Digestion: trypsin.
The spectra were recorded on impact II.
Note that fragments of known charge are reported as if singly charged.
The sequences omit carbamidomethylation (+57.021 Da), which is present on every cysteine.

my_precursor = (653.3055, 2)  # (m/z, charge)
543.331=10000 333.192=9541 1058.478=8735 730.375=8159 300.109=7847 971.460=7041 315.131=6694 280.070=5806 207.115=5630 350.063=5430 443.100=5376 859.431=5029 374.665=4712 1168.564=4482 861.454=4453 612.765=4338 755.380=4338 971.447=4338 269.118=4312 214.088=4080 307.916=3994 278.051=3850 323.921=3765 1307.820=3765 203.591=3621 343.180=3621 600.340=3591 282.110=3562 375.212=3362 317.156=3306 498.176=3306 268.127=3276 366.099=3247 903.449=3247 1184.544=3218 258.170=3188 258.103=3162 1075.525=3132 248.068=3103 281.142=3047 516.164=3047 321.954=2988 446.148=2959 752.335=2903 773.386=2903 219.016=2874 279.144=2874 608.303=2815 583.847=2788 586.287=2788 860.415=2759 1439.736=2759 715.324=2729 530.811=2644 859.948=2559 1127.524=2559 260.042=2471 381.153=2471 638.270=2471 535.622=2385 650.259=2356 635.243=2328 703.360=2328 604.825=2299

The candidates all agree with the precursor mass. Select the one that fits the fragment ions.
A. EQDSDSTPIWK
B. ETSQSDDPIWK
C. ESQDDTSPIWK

B, namely ETSQSDDPIWK. Ion types: b and y; matched: 2 for A, 5 for B and 2 for C.

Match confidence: 90%
Matched peaks:
- 333.192: y2
- 543.331: y4
- 773.386: y6
- 860.415: y7
- 1075.525: y9
- 755.380: y6-H2O
- 971.447: y8-NH3
- 1058.478: y9-NH3